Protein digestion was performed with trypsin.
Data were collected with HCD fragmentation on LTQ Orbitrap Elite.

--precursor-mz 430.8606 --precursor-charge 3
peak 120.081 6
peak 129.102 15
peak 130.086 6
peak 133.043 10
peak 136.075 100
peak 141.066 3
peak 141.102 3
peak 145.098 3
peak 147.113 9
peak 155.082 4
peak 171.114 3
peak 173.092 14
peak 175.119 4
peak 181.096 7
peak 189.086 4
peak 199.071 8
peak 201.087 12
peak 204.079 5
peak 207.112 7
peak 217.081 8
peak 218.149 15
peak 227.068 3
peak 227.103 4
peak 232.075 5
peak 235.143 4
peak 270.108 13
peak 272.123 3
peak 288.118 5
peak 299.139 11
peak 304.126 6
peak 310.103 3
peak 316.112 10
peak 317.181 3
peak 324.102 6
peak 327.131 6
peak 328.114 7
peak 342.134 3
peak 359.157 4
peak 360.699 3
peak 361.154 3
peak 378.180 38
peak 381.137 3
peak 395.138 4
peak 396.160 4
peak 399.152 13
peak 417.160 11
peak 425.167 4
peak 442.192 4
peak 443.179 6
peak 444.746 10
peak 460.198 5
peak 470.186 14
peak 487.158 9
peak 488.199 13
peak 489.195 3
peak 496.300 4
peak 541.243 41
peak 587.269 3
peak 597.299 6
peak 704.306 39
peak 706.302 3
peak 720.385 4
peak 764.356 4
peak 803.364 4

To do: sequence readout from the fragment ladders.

With a charge of 3+, the precursor at m/z 430.8606 amounts to 1289.560 Da as a neutral molecule.

The y ladder begins at 19.018 (water plus a proton) and is read from the C-terminus:
y1 147.113: +128.095 = K
y2 218.149: +71.036 = A
y3 378.180: +160.031 = C(+57.02)
y4 541.243: +163.063 = Y
y5 704.306: +163.063 = Y
Subtracting the last y ion from MH+: 586.26 = a stretch of undetermined residues

b ions read from the N-terminal end; the starting point is a proton (1.007):
b2 201.087: +200.080 = a gap (could be A + E, in either order)
b3 316.112: +115.025 = D
b4 417.160: +101.048 = T
b5 488.199: +71.039 = A
b6 587.269: +99.070 = V

Reading, N- to C-terminus: <gap 200.080>DTAVYYC(cam)AK (unresolved stretches are given as masses).

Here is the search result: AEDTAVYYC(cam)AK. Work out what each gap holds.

AE weighs 200.080, for the gap of 200.080.
Total: 1289.560 Da calculated, 1289.560 Da from the precursor.

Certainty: 99%
Annotated peaks:
y1: 147.113
y2: 218.149
y3: 378.180
y4: 541.243
y5: 704.306
b2: 201.087
b3: 316.112
b4: 417.160
b5: 488.199
b6: 587.269
y1-18: 129.102
y1-17: 130.086
y3-17: 361.154
b4-18: 399.152
b5-18: 470.186
a2: 173.092
a3: 288.118
int(AV): 171.114
int(DT-28): 189.086
int(DT-18): 199.071
int(C(cam)A-28): 204.079
int(DT): 217.081
int(C(cam)A): 232.075
int(YY-28): 299.139
int(YC(cam)): 324.102
int(YY): 327.131
int(YC(cam)A): 395.138
immonium C(cam): 133.043
immonium Y: 136.075